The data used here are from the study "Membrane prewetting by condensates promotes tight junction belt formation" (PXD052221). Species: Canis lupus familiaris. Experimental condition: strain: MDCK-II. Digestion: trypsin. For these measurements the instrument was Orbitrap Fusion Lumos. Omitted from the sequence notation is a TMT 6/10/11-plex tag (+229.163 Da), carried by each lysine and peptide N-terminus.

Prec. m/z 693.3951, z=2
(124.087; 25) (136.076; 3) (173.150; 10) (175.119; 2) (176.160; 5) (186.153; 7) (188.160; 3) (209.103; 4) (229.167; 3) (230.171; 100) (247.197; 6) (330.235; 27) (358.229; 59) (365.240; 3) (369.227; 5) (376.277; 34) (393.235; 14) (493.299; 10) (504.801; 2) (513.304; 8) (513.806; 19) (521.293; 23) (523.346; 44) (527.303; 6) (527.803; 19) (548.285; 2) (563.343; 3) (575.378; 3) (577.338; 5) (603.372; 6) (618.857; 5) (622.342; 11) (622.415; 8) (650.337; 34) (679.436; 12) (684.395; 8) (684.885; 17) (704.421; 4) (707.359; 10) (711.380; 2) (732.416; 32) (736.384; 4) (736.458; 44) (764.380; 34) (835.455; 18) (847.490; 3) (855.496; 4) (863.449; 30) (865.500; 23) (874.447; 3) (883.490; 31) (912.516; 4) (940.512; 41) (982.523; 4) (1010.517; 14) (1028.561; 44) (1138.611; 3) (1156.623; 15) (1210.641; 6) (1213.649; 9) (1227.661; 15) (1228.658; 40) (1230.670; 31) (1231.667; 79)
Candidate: QYEGGVFK - very high, 99%
Modified residues: only the fixed ones
Chemical formula: C59[13C]8H102N12[15N]2O17
Explained intensity: 56%
Backbone bonds with an ion: 7 of 7
Protein: Uridine 5'-monophosphate synthase (UMPS, A0A8C0Z612)
Residues: 325-332
Stretches of unproven order: none
Assignments:
(124.087; 25)[?] (136.076; 3)[imm Y] (173.150; 10)[?] (175.119; 2)[?] (176.160; 5)[?] (186.153; 7)[?] (188.160; 3)[?] (209.103; 4)[?] (229.167; 3)[?] (230.171; 100)[whole tag] (247.197; 6)[?] (330.235; 27)[a1] (358.229; 59)[b1] (365.240; 3)[?] (369.227; 5)[?] (376.277; 34)[y1] (393.235; 14)[?] (493.299; 10)[a2] (504.801; 2)[?] (513.304; 8)[?] (513.806; 19)[?] (521.293; 23)[b2] (523.346; 44)[y2] (527.303; 6)[?] (527.803; 19)[?] (548.285; 2)[?] (563.343; 3)[?] (575.378; 3)[?] (577.338; 5)[?] (603.372; 6)[?] (618.857; 5)[?] (622.342; 11)[a3] (622.415; 8)[y3] (650.337; 34)[b3] (679.436; 12)[y4] (684.395; 8)[precursor-H2O^2+] (684.885; 17)[precursor-NH3^2+] (704.421; 4)[?] (707.359; 10)[b4] (711.380; 2)[?] (732.416; 32)[?] (736.384; 4)[a5] (736.458; 44)[y5] (764.380; 34)[b5] (835.455; 18)[a6] (847.490; 3)[y6-H2O] (855.496; 4)[?] (863.449; 30)[b6] (865.500; 23)[y6] (874.447; 3)[?] (883.490; 31)[?] (912.516; 4)[?] (940.512; 41)[?] (982.523; 4)[a7] (1010.517; 14)[b7] (1028.561; 44)[y7] (1138.611; 3)[?] (1156.623; 15)[?] (1210.641; 6)[?] (1213.649; 9)[?] (1227.661; 15)[?] (1228.658; 40)[?] (1230.670; 31)[?] (1231.667; 79)[?]